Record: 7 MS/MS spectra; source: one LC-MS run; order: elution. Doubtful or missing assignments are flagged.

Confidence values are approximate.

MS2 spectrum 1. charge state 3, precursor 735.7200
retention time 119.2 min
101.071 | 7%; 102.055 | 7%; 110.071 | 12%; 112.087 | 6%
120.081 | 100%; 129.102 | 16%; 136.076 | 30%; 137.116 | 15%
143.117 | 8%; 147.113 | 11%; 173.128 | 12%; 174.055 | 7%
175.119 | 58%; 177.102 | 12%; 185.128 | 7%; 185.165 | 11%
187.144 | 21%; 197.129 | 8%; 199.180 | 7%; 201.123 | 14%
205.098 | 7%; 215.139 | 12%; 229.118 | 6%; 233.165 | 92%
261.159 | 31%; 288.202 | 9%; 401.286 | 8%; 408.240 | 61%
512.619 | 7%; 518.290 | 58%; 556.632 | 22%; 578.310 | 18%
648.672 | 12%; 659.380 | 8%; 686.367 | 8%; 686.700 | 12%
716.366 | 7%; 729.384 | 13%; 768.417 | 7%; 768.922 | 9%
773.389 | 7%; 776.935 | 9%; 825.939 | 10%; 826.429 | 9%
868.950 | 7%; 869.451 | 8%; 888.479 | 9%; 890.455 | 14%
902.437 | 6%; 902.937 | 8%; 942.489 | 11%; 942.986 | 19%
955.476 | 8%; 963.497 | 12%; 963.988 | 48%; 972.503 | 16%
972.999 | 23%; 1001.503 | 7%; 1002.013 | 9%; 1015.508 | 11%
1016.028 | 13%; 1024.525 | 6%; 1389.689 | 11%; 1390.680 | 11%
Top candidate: FIFEDQIRPQDREELLR picked at isotope +1, probability 90%
Annotated peaks: 101.071 [imm Q]; 102.055 [imm E]; 112.087 [imm R-NH3]; 120.081 [imm F]; 175.119 [y1]; 233.165 [a2]; 261.159 [b2]; 288.202 [y2]; 401.286 [y3]; 408.240 [y6 2+]; 578.310 [y9 2+]; 648.672 [y15 3+]; 659.380 [y5]; 686.367 [y16 3+]; 686.700 [y16 3+ M+1]; 729.384 [p-H2O 3+]; 768.417 [y12-NH3 2+]; 768.922 [y12-NH3 2+ M+1]; 773.389 [b12 2+]; 776.935 [y12 2+]; 825.939 [y13-NH3 2+]; 890.455 [y14-NH3 2+]; 902.437 [b14 2+]; 902.937 [b14 2+ M+1]; 963.497 [y15-H2O 2+]; 963.988 [y15-NH3 2+]; 972.503 [y15 2+]; 972.999 [y15 2+ M+1]; 1015.508 [b16 2+]; 1389.689 [b11]

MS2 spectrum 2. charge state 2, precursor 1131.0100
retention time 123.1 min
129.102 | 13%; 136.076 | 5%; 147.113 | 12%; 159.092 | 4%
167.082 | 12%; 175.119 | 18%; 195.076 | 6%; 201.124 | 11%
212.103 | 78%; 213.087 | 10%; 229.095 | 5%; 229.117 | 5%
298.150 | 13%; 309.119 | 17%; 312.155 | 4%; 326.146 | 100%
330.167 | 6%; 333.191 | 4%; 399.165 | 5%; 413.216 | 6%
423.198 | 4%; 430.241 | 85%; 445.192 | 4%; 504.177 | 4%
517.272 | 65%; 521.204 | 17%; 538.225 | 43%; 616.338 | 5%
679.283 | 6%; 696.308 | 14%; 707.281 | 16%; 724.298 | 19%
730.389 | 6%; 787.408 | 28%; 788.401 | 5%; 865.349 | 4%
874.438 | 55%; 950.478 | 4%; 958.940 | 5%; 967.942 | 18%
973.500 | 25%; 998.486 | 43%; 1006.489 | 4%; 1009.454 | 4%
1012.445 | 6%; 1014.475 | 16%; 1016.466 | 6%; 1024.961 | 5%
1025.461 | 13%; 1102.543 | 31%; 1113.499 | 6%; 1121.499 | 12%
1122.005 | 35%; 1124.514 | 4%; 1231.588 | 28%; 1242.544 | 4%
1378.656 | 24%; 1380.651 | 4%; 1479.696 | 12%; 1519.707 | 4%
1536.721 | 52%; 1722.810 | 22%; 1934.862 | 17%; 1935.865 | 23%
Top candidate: PNNPDWGTFEEVSGNVSPGTR picked at isotope +1, probability 90%
Annotated peaks: 159.092 [imm W]; 175.119 [y1]; 195.076 [b2-NH3]; 201.124 [EV-CO internal]; 212.103 [b2]; 213.087 [PD internal]; 229.117 [EV internal]; 298.150 [a3]; 309.119 [b3-NH3]; 326.146 [b3]; 333.191 [y3]; 399.165 [PDW internal]; 413.216 [y4-NH3]; 423.198 [b4]; 430.241 [y4]; 445.192 [EEVS internal]; 517.272 [y5]; 521.204 [b5-NH3]; 538.225 [b5]; 616.338 [y6]; 696.308 [a6]; 707.281 [b6-NH3]; 724.298 [b6]; 730.389 [y7]; 787.408 [y8]; 865.349 [b8-NH3]; 874.438 [y9]; 958.940 [y18-H2O 2+]; 967.942 [y18 2+]; 973.500 [y10]; 1016.466 [y19-NH3 2+]; 1024.961 [y19 2+]; 1025.461 [y19 2+ M+1]; 1102.543 [y11]; 1121.499 [p-H2O 2+]; 1122.005 [p-NH3 2+]; 1231.588 [y12]; 1378.656 [y13]; 1479.696 [y14]; 1519.707 [y15-NH3]; 1536.721 [y15]; 1722.810 [y16]; 1934.862 [y18]; 1935.865 [y18 M+1]

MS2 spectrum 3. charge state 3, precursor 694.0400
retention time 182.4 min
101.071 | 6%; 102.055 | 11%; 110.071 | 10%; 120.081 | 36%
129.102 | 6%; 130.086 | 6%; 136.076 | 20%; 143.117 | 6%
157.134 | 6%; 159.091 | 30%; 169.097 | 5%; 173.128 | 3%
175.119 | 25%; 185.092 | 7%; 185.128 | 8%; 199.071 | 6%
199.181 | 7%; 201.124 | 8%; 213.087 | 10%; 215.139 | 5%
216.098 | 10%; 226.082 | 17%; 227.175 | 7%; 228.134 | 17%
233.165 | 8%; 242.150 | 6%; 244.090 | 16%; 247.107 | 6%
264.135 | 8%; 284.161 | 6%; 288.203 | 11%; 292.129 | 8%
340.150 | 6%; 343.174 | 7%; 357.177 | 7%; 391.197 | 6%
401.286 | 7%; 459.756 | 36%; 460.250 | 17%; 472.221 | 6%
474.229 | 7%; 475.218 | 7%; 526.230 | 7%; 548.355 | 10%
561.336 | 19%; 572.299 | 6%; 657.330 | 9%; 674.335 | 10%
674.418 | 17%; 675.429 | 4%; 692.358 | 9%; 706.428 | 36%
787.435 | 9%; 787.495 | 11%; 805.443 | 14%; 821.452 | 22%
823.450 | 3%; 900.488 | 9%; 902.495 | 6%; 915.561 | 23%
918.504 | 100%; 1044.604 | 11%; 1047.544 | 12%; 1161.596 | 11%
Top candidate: QYVTSLLLNEPDGTFLLR picked at isotope +1, probability 85%
Annotated peaks: 101.071 [a1]; 102.055 [imm E]; 120.081 [imm F]; 136.076 [imm Y]; 173.128 [VT-CO internal]; 175.119 [y1]; 185.092 [PD-CO internal]; 199.181 [LL-CO internal]; 201.124 [VT internal]; 213.087 [PD internal]; 227.175 [LL internal]; 228.134 [LN internal]; 264.135 [a2]; 288.203 [y2]; 292.129 [b2]; 357.177 [LNE internal]; 391.197 [b3]; 401.286 [y3]; 459.756 [y8 2+]; 474.229 [b4-H2O]; 475.218 [b4-NH3]; 548.355 [y4]; 572.299 [y10-H2O 2+]; 692.358 [b6]; 706.428 [y6]; 787.435 [b7-H2O]; 805.443 [b7]; 821.452 [y7]; 900.488 [y8-H2O]; 918.504 [y8]; 1047.544 [y9]

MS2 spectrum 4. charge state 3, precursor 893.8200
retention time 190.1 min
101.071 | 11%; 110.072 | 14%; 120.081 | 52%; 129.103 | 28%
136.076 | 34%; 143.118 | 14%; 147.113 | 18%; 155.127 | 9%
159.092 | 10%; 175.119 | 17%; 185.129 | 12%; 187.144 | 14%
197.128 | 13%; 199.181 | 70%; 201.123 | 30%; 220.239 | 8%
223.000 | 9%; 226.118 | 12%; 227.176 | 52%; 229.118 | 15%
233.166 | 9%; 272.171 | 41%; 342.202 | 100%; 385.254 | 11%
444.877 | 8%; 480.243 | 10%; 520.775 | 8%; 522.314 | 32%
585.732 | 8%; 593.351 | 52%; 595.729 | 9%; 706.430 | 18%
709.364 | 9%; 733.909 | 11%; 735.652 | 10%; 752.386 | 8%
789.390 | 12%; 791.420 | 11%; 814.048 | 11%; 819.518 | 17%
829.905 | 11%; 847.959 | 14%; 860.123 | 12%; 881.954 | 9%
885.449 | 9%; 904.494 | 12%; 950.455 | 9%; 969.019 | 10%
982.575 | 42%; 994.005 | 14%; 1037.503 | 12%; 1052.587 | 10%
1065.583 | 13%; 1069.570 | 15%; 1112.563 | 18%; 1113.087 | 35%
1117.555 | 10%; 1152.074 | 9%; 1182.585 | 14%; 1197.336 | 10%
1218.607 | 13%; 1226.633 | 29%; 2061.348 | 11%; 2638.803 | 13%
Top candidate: LLDLSSNQ(+0.98)LIDENQLYLIAHLPR, probability 75%; else LLDLSSN(+0.98)QLIDENQLYLIAHLPR, probability 20%
Same sequence; the site is what is uncertain.
Annotated peaks, assuming the first: 101.071 [imm Q]; 110.072 [imm H]; 136.076 [imm Y]; 175.119 [y1]; 185.129 [IA internal]; 199.181 [a2]; 201.123 [LS internal]; 227.176 [b2]; 229.118 [LD internal]; 272.171 [y2]; 342.202 [b3]; 385.254 [y3]; 522.314 [y4]; 593.351 [y5]; 706.430 [y6]; 733.909 [y12 2+]; 791.420 [y13 2+]; 819.518 [y7]; 847.959 [y14 2+]; 904.494 [y15 2+]; 969.019 [y16 2+]; 982.575 [y8]; 1069.570 [y18 2+]; 1113.087 [y19 2+]; 1218.607 [y21-NH3 2+]

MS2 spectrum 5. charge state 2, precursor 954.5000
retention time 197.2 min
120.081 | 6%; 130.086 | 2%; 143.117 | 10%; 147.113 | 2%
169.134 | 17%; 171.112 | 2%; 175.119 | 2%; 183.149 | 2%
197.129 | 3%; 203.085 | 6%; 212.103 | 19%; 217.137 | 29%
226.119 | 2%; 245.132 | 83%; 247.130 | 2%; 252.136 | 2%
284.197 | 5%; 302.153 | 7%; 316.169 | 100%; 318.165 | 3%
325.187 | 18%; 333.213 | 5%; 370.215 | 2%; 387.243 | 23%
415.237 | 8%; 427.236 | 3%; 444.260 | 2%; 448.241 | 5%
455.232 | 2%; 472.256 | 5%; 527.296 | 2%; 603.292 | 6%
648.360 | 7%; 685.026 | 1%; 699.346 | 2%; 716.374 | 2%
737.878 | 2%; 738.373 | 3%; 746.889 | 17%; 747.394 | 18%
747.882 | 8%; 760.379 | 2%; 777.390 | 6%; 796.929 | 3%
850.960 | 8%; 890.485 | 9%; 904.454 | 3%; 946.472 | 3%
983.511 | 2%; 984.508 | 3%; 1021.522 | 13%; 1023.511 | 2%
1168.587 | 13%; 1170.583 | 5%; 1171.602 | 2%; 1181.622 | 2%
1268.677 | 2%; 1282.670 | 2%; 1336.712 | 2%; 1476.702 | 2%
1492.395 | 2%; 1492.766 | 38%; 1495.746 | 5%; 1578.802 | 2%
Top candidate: LMAVPNLFMLETVDSVK picked at isotope +1, probability 90%
Annotated peaks: 120.081 [imm F]; 130.086 [y1-NH3]; 143.117 [AV-CO internal]; 147.113 [y1]; 169.134 [VP-CO internal]; 171.112 [AV internal]; 197.129 [VP internal]; 203.085 [MA internal]; 212.103 [PN internal]; 217.137 [a2]; 245.132 [b2]; 302.153 [MAV internal]; 316.169 [b3]; 325.187 [PNL internal]; 333.213 [y3]; 387.243 [a4]; 415.237 [b4]; 448.241 [y4]; 472.256 [PNLF internal]; 603.292 [PNLFM internal]; 648.360 [y6]; 737.878 [y13-H2O 2+]; 738.373 [y13-NH3 2+]; 746.889 [y13 2+]; 747.394 [y13 2+ M+1]; 760.379 [y7-NH3]; 777.390 [y7]; 890.485 [y8]; 1021.522 [y9]; 1168.587 [y10]; 1492.766 [y13]

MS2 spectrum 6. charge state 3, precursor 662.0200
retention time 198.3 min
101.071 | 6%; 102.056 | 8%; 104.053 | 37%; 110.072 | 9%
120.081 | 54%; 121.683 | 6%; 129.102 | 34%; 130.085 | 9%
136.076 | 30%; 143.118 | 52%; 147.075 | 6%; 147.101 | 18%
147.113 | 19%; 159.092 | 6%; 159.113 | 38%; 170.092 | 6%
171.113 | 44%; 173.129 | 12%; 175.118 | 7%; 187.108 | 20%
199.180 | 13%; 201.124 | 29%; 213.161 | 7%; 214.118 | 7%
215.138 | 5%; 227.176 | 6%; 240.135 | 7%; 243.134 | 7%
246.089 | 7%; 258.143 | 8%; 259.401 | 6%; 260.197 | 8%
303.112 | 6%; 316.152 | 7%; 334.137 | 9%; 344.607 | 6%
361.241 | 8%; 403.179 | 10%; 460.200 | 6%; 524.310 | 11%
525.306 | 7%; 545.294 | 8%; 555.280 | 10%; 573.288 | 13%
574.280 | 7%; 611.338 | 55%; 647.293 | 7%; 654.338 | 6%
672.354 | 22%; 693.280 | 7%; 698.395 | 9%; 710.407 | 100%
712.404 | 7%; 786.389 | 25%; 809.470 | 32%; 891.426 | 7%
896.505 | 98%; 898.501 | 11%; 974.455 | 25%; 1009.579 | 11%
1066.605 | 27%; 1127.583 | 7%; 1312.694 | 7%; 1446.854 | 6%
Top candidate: VASSDLVNMGISVVSYTLK picked at isotope +1, probability 90%
Annotated peaks: 104.053 [imm M]; 129.102 [y1-H2O]; 130.085 [y1-NH3]; 136.076 [imm Y]; 143.118 [a2]; 147.113 [y1]; 159.113 [SV-CO internal]; 171.113 [b2]; 173.129 [IS-CO internal]; 187.108 [SV internal]; 201.124 [IS internal]; 213.161 [LV internal]; 214.118 [VN internal]; 215.138 [TL internal]; 240.135 [b3-H2O]; 246.089 [NM internal]; 258.143 [b3]; 260.197 [y2]; 303.112 [NMG internal]; 316.152 [SDL internal]; 361.241 [y3]; 403.179 [SSDL internal]; 460.200 [b5]; 524.310 [y4]; 525.306 [y10-NH3 2+]; 545.294 [a6]; 555.280 [b6-H2O]; 573.288 [b6]; 611.338 [y5]; 654.338 [b7-H2O]; 672.354 [b7]; 710.407 [y6]; 786.389 [b8]; 809.470 [y7]; 896.505 [y8]; 974.455 [b10]; 1009.579 [y9]; 1066.605 [y10]

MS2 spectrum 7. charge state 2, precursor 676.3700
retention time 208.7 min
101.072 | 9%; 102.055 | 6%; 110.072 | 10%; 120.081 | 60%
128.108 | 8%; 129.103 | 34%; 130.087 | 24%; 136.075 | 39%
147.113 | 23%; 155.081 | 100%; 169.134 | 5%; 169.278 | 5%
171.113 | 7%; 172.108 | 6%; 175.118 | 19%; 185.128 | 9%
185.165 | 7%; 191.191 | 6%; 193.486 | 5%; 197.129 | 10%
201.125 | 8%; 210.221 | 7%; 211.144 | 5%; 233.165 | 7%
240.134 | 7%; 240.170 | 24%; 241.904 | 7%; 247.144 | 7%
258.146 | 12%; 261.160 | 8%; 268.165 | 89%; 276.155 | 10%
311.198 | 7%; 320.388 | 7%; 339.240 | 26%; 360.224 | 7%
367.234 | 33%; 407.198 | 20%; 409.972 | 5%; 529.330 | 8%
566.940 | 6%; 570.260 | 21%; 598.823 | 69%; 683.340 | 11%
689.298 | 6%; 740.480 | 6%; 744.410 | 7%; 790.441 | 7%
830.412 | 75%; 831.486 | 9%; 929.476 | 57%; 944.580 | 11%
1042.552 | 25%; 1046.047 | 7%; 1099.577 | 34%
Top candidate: (+42.01)-LPGLVFLYMEK, probability 99%
Annotated peaks: 102.055 [imm E]; 120.081 [imm F]; 128.108 [a1]; 129.103 [y1-H2O]; 130.087 [y1-NH3]; 136.075 [imm Y]; 147.113 [y1]; 155.081 [PG internal]; 171.113 [GL internal]; 233.165 [FL-CO internal]; 247.144 [VF internal]; 258.146 [y2-H2O]; 261.160 [FL internal]; 268.165 [PGL internal]; 276.155 [y2]; 367.234 [PGLV internal]; 407.198 [y3]; 570.260 [y4]; 598.823 [y10 2+]; 683.340 [y5]; 830.412 [y6]; 929.476 [y7]; 1042.552 [y8]; 1099.577 [y9]

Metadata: Material from Homo sapiens was analysed. The sample: material: prostate tissue, FFPE radical prostatectomy; method: Super-SILAC spike-in standard, Q Exactive; extract: whole cell protein extract, FASP digest, SAX fractionation. Digested with trypsin. Fragment ions were generated by HCD.